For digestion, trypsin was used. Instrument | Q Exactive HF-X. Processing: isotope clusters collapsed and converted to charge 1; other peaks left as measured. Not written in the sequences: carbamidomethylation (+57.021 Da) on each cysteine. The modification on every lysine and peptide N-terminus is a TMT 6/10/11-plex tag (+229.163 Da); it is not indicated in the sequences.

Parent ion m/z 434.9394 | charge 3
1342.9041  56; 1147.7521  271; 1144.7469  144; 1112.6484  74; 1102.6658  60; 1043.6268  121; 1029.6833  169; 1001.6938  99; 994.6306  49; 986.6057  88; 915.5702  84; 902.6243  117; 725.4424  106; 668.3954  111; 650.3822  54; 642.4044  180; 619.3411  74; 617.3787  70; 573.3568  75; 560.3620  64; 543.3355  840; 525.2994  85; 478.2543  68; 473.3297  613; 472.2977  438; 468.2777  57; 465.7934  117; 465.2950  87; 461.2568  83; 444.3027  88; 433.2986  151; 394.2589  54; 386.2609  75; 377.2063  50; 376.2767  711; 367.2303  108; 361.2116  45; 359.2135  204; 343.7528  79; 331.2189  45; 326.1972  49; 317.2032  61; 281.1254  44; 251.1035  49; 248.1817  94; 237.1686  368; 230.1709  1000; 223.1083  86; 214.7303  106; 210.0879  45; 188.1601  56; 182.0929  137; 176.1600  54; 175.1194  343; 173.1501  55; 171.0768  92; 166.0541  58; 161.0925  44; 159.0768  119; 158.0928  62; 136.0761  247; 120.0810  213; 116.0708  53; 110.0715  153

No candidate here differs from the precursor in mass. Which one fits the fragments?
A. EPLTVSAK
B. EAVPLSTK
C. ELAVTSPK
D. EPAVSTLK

Chosen: C (ELAVTSPK). The counts of b and y ions that match are 2 for A, 2 for B, 8 for C and 2 for D.

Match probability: 99%
Peak labels: 230.1709 -> cleaved tag; 237.1686 -> y2(2+); 331.2189 -> a1; 359.2135 -> b1; 376.2767 -> y1; 444.3027 -> a2; 472.2977 -> b2; 473.3297 -> y2; 543.3355 -> b3; 560.3620 -> y3; 642.4044 -> b4; 725.4424 -> b5-H2O